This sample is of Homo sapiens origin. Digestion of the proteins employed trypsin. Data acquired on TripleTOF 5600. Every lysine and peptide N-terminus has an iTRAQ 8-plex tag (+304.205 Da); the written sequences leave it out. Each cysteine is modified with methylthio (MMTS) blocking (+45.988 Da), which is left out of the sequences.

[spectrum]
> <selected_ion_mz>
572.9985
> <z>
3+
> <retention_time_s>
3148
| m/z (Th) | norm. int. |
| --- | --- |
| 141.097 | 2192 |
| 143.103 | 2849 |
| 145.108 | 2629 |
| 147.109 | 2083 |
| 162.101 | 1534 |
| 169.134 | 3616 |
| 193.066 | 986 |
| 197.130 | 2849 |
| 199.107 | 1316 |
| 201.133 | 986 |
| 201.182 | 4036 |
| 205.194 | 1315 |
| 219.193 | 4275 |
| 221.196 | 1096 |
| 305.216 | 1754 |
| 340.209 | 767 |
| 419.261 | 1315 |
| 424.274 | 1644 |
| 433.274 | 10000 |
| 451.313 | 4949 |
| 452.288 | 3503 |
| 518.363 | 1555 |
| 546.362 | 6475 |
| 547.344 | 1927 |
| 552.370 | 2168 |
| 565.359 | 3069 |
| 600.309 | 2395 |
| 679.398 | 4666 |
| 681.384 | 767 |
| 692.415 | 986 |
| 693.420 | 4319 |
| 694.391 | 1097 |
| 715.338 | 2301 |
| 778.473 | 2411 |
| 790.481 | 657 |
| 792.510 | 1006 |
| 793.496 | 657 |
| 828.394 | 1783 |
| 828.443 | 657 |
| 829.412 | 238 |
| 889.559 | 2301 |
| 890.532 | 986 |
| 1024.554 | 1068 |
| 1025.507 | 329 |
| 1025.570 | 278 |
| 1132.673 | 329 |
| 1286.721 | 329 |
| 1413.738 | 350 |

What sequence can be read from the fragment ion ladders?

For the precursor at m/z 572.9985 in charge state 3+, the neutral mass is 1715.974 Da.

Reading from the C-terminal end, the y series starts at water plus a proton (19.018):
y1 451.313: +432.295 = K(+304.21)
y2 600.309: +148.996 = C(+45.99)
y3 715.338: +115.029 = D
y? 1024.554: +309.216 = a gap (residues unknown)
From the final y ion to the whole peptide (MH+): 692.43 = a gap (residues unknown)

In the b series, reading runs from the N-terminus and begins at a proton (1.007):
b1 433.274: +432.267 = Q with the terminal +304.21
b2 546.362: +113.088 = L/I
b3 693.420: +147.058 = F
b4 790.481: +97.061 = P
b5 889.559: +99.078 = V

Given the precursor mass, the b ion at 889.559 and the y ion at 715.338 break bonds that are 113.09 apart: L/I

QIFPVLDCK is the matched peptide, and its calculated mass is 1715.956 Da. Telling L from I takes more than these masses.

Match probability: 0.90
Fragment annotation:
305.216,cleaved tag
433.274,b1
451.313,y1
518.363,a2
546.362,b2
600.309,y2
693.420,b3
715.338,y3
790.481,b4
828.443,y4
889.559,b5
1024.554,y6